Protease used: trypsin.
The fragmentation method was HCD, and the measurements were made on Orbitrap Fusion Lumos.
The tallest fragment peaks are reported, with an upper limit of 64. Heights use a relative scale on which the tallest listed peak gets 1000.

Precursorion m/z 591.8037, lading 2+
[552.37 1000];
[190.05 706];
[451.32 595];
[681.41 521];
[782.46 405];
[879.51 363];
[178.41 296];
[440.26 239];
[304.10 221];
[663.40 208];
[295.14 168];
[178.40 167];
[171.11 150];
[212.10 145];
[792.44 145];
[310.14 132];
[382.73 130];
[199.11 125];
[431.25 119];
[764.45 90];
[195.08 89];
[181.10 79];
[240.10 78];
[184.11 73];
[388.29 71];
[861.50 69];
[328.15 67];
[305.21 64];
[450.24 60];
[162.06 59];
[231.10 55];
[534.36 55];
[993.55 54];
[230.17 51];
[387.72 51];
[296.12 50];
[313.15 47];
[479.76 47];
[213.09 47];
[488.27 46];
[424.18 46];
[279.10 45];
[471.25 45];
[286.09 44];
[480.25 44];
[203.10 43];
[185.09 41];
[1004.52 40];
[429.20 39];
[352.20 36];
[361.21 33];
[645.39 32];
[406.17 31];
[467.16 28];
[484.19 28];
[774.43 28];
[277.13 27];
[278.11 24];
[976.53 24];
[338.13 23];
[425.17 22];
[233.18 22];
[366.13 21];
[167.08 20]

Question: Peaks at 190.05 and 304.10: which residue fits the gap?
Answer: That is a gap of 114.05, so it matches asparagine (N) (residue mass 114.04).

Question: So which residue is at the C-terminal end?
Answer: Lysine, written K.

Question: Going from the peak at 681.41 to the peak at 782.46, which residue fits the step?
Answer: The peaks are 101.05 apart, matching threonine (T) with residue mass 101.05.

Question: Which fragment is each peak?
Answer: {"451.32": "y(1) +K(+304.21)", "552.37": "y(2) +T", "681.41": "y(3) +E", "782.46": "y(4) +T", "879.51": "y(5) +P", "440.26": "y(5)(2+)", "993.55": "y(6) +N", "190.05": "b(1) +(+42.01)-M(+15.99)", "304.10": "b(2) +N", "534.36": "y(2)-H2O", "663.40": "y(3)-H2O", "764.45": "y(4)-H2O", "382.73": "y(4)-H2O(2+)", "861.50": "y(5)-H2O", "431.25": "y(5)-H2O(2+)", "976.53": "y(6)-NH3", "488.27": "y(6)-H2O(2+)", "240.10": "b(2)-CH4SO", "286.09": "b(2)-H2O", "484.19": "b(4)-H2O", "162.06": "a(1)", "171.11": "PT-CO internal", "181.10": "PT-H2O internal", "184.11": "NP-CO internal", "199.11": "PT internal", "203.10": "TE-CO internal", "212.10": "NP internal", "213.09": "TE-H2O internal", "231.10": "TE internal", "295.14": "NPT-H2O internal", "310.14": "PTE-H2O internal", "313.15": "NPT internal", "328.15": "PTE internal", "429.20": "PTET internal", "305.21": "whole tag"}

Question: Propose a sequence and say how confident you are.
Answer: (+42.01)-M(+15.99)NPTETK(+304.21)
ID confidence: very high

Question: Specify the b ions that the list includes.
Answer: b1 and b2.

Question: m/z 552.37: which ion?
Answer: The signal at m/z 552.37 corresponds to y(2), namely the last 2 residues (TK), charge 1+.

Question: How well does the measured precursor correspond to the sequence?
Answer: Expected m/z 591.8034; deviation +0.5 ppm.